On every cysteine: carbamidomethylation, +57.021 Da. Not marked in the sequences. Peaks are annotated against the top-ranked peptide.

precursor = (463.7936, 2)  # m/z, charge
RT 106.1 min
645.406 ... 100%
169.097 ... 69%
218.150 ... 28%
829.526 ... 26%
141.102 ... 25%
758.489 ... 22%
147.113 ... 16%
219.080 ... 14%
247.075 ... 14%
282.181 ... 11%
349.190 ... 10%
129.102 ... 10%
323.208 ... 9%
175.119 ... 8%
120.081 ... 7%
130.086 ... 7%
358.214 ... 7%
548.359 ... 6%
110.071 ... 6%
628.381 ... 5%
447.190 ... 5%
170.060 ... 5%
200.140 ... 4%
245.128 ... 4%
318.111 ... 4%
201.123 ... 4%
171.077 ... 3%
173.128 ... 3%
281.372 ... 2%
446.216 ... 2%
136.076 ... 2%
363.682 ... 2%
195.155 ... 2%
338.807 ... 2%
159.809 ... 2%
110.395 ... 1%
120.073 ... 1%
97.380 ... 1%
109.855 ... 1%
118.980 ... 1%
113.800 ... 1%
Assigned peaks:
y1 +R	175.119
y4 +FIL	548.359
y5 +P	645.406
y5++	323.208
y6 +L	758.489
y7 +A	829.526
b2 +PA	169.097
b3 +L	282.181
y5-NH3	628.381
a2	141.102
internal-PF	245.128
internal-LPF	358.214
immonium F	120.081
Best hit: PALPFILR (confident)
Mass error: -2.5 ppm
Intensity explained: 66%
Backbone bonds with an ion: 5 of 7
Taxon: Homo sapiens
Neutral mass: 925.573 Da
Residues whose order the peaks leave open: F5-L7

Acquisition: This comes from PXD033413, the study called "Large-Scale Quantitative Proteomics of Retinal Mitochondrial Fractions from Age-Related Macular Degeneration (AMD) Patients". Species sampled: Homo sapiens. The sample: material: retinal pigment epithelium, organelle-enriched fraction; clinical group: early AMD (Minnesota Grading System stage 2). Cleaved with trypsin. MS instrument: Orbitrap Fusion Lumos.